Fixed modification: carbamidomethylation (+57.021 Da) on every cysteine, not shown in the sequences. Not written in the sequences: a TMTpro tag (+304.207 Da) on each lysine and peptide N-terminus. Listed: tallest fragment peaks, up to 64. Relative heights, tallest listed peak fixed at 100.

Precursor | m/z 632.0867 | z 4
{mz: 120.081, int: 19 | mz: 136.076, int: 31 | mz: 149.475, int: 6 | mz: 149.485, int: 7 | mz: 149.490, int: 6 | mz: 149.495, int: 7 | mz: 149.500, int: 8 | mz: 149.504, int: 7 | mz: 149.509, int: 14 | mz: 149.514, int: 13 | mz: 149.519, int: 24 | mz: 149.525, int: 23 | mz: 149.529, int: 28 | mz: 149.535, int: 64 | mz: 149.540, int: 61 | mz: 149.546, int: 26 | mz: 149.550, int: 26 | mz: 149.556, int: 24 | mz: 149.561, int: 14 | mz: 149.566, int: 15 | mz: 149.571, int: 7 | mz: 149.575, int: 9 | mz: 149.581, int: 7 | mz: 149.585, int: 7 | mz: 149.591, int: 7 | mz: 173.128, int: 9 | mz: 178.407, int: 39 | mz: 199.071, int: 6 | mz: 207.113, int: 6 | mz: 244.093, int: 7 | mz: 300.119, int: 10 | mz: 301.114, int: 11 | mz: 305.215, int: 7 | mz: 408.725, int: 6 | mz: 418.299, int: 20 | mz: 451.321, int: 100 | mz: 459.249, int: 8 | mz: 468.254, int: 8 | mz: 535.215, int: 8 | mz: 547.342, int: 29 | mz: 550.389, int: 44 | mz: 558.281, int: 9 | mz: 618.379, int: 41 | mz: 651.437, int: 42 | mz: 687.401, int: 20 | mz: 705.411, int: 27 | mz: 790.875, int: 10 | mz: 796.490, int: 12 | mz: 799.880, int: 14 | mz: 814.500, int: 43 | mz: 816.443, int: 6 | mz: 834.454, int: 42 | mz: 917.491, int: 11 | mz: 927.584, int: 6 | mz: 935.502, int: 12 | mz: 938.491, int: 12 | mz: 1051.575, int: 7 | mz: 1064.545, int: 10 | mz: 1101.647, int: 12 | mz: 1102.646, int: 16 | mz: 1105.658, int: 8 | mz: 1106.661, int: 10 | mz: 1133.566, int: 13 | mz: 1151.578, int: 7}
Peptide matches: {"LEASETESFGNEIYTVK": "99%"}
PTMs: only the fixed ones; Chemical formula: C100[13C]14H179N21[15N]4O38; Explained intensity: 48%; Protein: mRNA cap guanine-N(7) methyltransferase (RNMT, O43148); Location: 328-344
Annotated peaks: {"y1+": 451.321, "y2+": 550.389, "y4+": 814.500, "y3+": 651.437, "b5+": 834.454, "b3+": 618.379, "immonium Y": 136.076, "b2+": 547.342, "b4+": 705.411, "b1+": 418.299, "b4-H2O+": 687.401, "immonium F": 120.081, "b8-H2O+": 1133.566, "y4-H2O+": 796.490, "b6+": 935.502, "b6-H2O+": 917.491, "GNE internal": 301.114, "b7+": 1064.545, "whole tag": 305.215, "b8+": 1151.578, "NE internal": 244.093, "y5+": 927.584, "b5-H2O+": 816.443}

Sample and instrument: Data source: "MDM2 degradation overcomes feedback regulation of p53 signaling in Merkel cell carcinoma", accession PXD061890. Taxonomy: Homo sapiens. Enzymatic digestion was performed using trypsin. Spectra were recorded on Orbitrap Fusion Lumos using HCD fragmentation.